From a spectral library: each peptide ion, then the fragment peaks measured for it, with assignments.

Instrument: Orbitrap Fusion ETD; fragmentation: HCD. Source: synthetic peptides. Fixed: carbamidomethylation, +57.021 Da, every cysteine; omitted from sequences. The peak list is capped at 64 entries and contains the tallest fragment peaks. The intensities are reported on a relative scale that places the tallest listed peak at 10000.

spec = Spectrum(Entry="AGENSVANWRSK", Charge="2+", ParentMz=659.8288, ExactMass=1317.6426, mz=[102.054, 110.071, 129.065, 129.102, 136.075, 147.112, 178.218, 187.070, 226.081, 230.114, 234.144, 244.165, 246.124, 247.108, 258.108, 264.133, 274.119, 292.129, 301.115, 372.150, 373.182, 390.244, 392.213, 424.147, 426.201, 429.217, 441.171, 459.182, 474.258, 495.216, 513.233, 521.258, 522.768, 531.276, 540.239, 576.325, 578.271, 586.794, 595.799, 615.796, 624.310, 629.788, 633.310, 642.309, 650.823, 651.302, 651.813, 673.341, 690.370, 691.364, 744.380, 757.338, 761.285, 761.404, 761.563, 821.666, 860.469, 872.373, 929.379, 947.507, 1028.452, 1044.518, 1061.539, 1085.510], I=[371, 415, 889, 759, 244, 695, 878, 357, 351, 272, 387, 375, 345, 749, 1194, 371, 685, 852, 255, 832, 280, 1119, 335, 686, 374, 303, 428, 1005, 260, 633, 796, 267, 304, 3096, 832, 2090, 304, 347, 1677, 295, 2411, 334, 381, 1491, 2462, 7061, 1297, 357, 3019, 291, 1190, 951, 246, 10000, 308, 277, 3427, 722, 3472, 3052, 1710, 739, 1799, 315], label=["imm(E)", "", "b_2", "y_1-H2O", "", "y_1", "", "internal-GE", "", "a_3", "y_2", "", "", "", "b_3", "", "", "", "internal-GEN", "b_4", "", "y_3", "", "", "", "", "b_5-H2O", "b_5", "y_8++", "", "", "", "y_9-NH3++", "y_9++", "b_6-H2O", "y_4", "b_11-NH3++", "", "y_10++", "y_11-NH3++", "y_11++", "", "", "", "p-H2O++", "p-NH3++", "p-NH3++ iso1", "y_5-NH3", "y_5", "y_5 iso1", "y_6-NH3", "", "", "y_6", "", "", "y_7", "", "", "y_8", "", "y_9-NH3", "y_9", "b_10"])
Estimated confidence: 99%